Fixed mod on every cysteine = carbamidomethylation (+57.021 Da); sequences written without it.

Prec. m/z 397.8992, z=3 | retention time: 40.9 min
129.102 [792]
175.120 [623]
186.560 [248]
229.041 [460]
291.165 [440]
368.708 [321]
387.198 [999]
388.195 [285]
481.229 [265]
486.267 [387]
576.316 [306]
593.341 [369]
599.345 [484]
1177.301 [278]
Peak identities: 175.120 (y1), 387.198 (y3), 486.267 (y4), 599.345 (y5), 368.708 (y6²⁺), 593.341 (b5), 576.316 (b5-NH3)
Hits:
1. KIDVHLVPDR, 99%
Elemental formula: C53H90N16O15; Theoretical neutral mass: 1190.6772 Da; Precursor error: -1.2 ppm; Matched intensity: 56%; Bond coverage: 5 of 9; Source protein: Complement factor H (CFH, P08603); Location: 573-582; Precursor neutral mass: 1190.676 Da; Residues whose order the peaks leave open: K1-V4, P8-D9

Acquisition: Species sampled: Homo sapiens. 1% sarkosyl extraction of frontal cortex, 100,000g pellet, trypsin or Lys-N digestion, stable isotope labelled standards, label-free LC-MS/MS on Orbitrap. Sample conditions: material: frontal cortex; clinical group: Alzheimer's disease. The proteins had been digested by Lys-N. MS2 spectra: HCD, acquired on Orbitrap Eclipse.